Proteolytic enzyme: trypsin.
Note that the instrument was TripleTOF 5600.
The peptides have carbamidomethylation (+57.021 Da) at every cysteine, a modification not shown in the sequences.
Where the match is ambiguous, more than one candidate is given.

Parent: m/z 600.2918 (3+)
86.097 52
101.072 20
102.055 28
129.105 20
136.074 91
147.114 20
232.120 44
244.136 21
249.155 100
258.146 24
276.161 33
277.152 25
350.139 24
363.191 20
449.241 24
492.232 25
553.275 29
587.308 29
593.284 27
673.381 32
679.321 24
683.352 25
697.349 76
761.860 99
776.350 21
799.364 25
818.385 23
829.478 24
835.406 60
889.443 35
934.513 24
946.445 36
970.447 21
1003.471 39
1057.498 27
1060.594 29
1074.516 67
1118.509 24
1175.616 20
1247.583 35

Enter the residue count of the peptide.
15 residues long.

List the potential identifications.
YLEGYVANLNRDDEK
Certainty: 99%

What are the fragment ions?
86.10 is immonium L/I | 102.06 is immonium E | 136.07 is immonium Y | 147.11 is y1 | 249.16 is a2 | 258.15 is y2-18 | 277.15 is b2 | 587.31 is y10(2+) | 697.35 is y12(2+) | 761.86 is y13(2+) | 776.35 is y6 | 889.44 is y7 | 1003.47 is y8 | 1057.50 is y9-17 | 1074.52 is y9

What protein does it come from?
cGMP-dependent protein kinase 2 (PRKG2, Q13237), residues 400 to 414.

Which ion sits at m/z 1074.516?
The peak at m/z 1074.516 is the ion y9, which here means the last 9 residues (ANLNRDDEK), charge 1+.

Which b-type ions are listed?
b2.

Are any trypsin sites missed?
Yes, 1: after R11.